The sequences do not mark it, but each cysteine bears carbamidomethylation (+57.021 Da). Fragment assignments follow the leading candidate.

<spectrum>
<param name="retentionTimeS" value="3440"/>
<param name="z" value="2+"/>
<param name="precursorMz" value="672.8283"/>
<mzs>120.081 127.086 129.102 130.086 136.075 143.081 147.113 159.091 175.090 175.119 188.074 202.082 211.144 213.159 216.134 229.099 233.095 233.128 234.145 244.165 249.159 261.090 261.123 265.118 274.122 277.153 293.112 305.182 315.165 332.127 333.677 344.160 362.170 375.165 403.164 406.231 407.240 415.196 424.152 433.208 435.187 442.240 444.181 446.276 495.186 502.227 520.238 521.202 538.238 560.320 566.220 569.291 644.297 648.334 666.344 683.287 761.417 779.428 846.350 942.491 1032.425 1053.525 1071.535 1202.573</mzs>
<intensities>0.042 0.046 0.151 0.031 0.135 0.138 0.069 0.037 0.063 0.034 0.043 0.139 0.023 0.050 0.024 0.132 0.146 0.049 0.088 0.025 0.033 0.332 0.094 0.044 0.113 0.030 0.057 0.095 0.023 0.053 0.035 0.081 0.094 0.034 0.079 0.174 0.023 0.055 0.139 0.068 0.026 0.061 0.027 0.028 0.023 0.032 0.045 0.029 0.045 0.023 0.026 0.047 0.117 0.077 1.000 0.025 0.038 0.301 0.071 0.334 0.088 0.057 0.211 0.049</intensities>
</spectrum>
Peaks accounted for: y1 (147.113); y2 (234.145); y3 (305.182); y4 (406.231); y5 (569.291); y6 (666.344); y6++ (333.677); y7 (779.428); y8 (942.491); y9 (1071.535); y10 (1202.573); b2 (143.081); b3 (274.122); b4 (403.164); y1-H2O (129.102); y1-NH3 (130.086); y2-H2O (216.134); y6-H2O (648.334); y7-H2O (761.417); y9-H2O (1053.525); LP internal (211.144); ME-CO internal (233.095); PY-CO internal (233.128); YL-CO internal (249.159); ME internal (261.090); PY internal (261.123); YT internal (265.118); YL internal (277.153); EY internal (293.112); AME internal (332.127); PYT-H2O internal (344.160); PYT internal (362.170); MEY internal (424.152); PYTA internal (433.208); PYTAS internal (520.238); immonium Y (136.075)
First choice: AAMEYLPYTASK
Confidence in the match: very strong, 99%
Could also be: nothing close
Chemical formula: C61H93N13O19S
Theoretical neutral mass: 1343.6431 Da
Bond coverage: 10 of 11
Further peaks fit a co-eluting peptide: SNIWYDEYEK [z=2] - b2 (202.082); b3 (315.165); y5 (683.287); y6 (846.350); y7 (1032.425)

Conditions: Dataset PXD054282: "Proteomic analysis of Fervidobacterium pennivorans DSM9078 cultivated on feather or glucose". This one is from Fervidobacterium pennivorans DSM 9078. The sample: strain: DSM 9078; genome: CP003260. The proteins were cleaved with trypsin. Acquired on Orbitrap Exploris 480.